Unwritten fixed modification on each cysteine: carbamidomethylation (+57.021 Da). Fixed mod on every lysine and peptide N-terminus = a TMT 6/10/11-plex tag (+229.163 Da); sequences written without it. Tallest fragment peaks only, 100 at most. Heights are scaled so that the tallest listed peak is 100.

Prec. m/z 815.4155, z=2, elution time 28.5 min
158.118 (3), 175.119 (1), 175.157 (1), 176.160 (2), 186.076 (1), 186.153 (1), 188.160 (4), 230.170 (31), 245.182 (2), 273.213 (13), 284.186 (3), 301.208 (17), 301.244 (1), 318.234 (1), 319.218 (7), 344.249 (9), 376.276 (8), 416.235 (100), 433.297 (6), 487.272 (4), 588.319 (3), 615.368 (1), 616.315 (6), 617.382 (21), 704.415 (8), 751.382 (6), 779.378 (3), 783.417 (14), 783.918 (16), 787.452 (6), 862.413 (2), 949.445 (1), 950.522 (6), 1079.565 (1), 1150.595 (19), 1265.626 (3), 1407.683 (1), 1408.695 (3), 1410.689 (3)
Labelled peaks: 376.276 -> y_1 | 433.297 -> y_2 | 617.382 -> y_4 | 704.415 -> y_5 | 301.208 -> b_1 | 416.235 -> b_2 | 487.272 -> b_3 | 616.315 -> b_4 | 779.378 -> b_5 | 787.452 -> y_6-CH4SO | 1079.565 -> y_8-CH4SO | 1150.595 -> y_9-CH4SO | 1265.626 -> y_10-CH4SO | 862.413 -> b_6-CH4SO | 949.445 -> b_7-CH4SO | 273.213 -> a_1 | 588.319 -> a_4 | 751.382 -> a_5 | 783.417 -> p-CH4SO^2 | 230.170 -> tag ion | 783.918 -> p-CH4SO^2 iso1
Likeliest peptide: AN(deam)AEYM(ox)SPSGK
P(correct): 99%
Alternative assignments: -
Modified residues: deamidation on N2 and oxidation on M6 | Chemical formula: C64[13C]8H114N14[15N]2O24S | Cleavages seen: 9 of 10 | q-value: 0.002 | Protein's organism: Mus musculus | Order not fixed by the main ion series: P8-S9

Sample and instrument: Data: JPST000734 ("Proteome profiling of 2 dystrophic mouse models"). The analysed material came from Mus musculus. Sample details: strain: C57BL/6 background; material: tibialis anterior muscle; health: mixed: healthy and Duchenne muscular dystrophy models; time: 16 weeks of age; multiplexed genotypes: wild type, mdx, mdx52 (3 mice each); fraction: IEF fraction 25. For digestion, trypsin was used. Fragmentation was carried out by HCD, with Q Exactive as the instrument.